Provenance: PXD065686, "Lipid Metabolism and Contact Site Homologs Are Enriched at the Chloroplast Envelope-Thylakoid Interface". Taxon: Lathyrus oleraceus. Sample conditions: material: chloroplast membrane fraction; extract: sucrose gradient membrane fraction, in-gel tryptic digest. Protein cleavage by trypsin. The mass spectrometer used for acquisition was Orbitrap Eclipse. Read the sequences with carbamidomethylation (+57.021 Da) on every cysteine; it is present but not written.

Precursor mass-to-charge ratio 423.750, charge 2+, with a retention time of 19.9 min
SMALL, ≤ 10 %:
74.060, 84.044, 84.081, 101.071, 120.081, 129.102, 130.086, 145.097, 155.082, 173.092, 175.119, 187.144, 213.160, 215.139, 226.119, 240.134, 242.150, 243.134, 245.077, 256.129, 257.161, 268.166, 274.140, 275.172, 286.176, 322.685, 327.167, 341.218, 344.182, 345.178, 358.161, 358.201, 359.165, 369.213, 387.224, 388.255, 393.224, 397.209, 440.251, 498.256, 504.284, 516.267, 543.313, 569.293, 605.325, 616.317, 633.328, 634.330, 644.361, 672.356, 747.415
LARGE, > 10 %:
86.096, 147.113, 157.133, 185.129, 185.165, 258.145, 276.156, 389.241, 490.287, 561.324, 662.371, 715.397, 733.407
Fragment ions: {"y1 +K": 147.11, "y2 +E": 276.16, "y3 +L": 389.24, "y4 +T": 490.29, "y5 +A": 561.32, "y6 +T": 662.37, "y7 +A": 733.41, "b2 +LA": 185.13, "b3 +T": 286.18, "y1-H2O": 129.10, "y1-NH3": 130.09, "y2-H2O": 258.15, "y5-H2O": 543.31, "y6-H2O": 644.36, "y6-H2O++": 322.69, "y7-H2O": 715.40, "y7-H2O++": 358.20, "b3-H2O": 268.17, "b5-H2O": 440.25, "a2": 157.13, "internal AT-CO": 145.10, "internal AT-H2O": 155.08, "internal AT": 173.09, "internal TL-CO": 187.14, "internal TL": 215.14, "internal LE": 243.13, "internal TAT-H2O": 256.13, "internal TAT": 274.14, "internal TLE": 344.18, "internal ATAT": 345.18, "internal TATL": 387.22, "imm. T": 74.06, "imm. E-H2O": 84.04, "imm. K-NH3": 84.08, "imm. L/I": 86.10}
Peptide call: LATATLEK, almost certain, 99%
PTMs: none | Formula: C37H67N9O13 | Calculated monoisotopic mass: 845.4858 Da | Share of listed intensity explained: 79% | Neutral mass: 845.485 Da | Stretches of unproven order: none